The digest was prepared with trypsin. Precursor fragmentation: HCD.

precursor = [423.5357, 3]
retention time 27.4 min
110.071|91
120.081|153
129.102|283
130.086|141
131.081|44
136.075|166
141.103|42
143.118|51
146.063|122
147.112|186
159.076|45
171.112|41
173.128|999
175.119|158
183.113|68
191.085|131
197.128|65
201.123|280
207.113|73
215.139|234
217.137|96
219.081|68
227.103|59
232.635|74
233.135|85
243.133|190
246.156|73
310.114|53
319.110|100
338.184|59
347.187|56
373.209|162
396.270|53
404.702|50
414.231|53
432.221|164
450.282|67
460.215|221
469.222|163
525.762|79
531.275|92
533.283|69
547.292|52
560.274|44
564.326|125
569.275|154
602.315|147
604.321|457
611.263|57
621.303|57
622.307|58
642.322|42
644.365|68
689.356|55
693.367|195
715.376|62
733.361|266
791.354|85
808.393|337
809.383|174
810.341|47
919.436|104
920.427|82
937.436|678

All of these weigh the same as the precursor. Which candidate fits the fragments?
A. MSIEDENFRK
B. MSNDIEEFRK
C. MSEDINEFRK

Candidate A.

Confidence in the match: almost certain, 99%
Matched peaks:
  120.081 imm. F
  129.102 y1-H2O
  130.086 y1-NH3
  147.112 y1
  191.085 a2
  219.081 b2
  338.184 y5-H2O²⁺
  347.187 y5²⁺
  404.702 y6²⁺
  450.282 y3
  460.215 y7-H2O²⁺
  469.222 y7²⁺
  525.762 y8²⁺
  547.292 y4-NH3
  560.274 y9-H2O²⁺
  564.326 y4
  569.275 y9²⁺
  693.367 y5
  808.393 y6
  919.436 y7-H2O
  937.436 y7